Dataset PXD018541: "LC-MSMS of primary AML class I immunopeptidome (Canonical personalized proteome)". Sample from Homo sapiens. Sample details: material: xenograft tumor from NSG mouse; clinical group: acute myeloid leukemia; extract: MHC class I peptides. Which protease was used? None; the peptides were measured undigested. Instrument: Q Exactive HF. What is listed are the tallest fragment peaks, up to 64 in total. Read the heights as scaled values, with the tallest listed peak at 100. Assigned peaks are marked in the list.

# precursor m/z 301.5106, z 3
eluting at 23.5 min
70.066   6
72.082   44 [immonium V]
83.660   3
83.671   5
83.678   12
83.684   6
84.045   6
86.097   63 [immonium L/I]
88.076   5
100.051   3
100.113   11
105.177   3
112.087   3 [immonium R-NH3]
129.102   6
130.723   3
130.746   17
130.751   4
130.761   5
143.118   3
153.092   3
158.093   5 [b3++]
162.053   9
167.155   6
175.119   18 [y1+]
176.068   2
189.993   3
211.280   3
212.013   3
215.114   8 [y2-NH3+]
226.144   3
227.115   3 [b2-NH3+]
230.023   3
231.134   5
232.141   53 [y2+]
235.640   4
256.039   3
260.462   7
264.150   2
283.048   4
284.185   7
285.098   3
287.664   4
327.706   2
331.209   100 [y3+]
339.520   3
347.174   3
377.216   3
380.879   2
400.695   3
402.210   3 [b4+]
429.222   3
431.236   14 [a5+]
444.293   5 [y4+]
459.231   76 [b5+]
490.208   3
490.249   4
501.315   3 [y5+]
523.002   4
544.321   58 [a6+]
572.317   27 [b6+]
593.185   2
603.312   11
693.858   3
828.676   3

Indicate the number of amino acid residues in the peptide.
Residue count: 9.

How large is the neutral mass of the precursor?
Result 901.510 Da; calc: (m/z − 1.00728) × 3.

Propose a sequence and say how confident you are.
SRASGLVGR
P(correct): 0.99
Lower-ranked matches: none close

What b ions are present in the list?
b3, b4, b5 and b6.

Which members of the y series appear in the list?
y1, y2, y3, y4 and y5.

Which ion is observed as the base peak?
The peak at m/z 331.209 belongs to y3+, i.e. the last 3 residues (VGR), charge 1+.

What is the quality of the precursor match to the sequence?
Theoretical m/z 301.5104; mass error +0.7 ppm.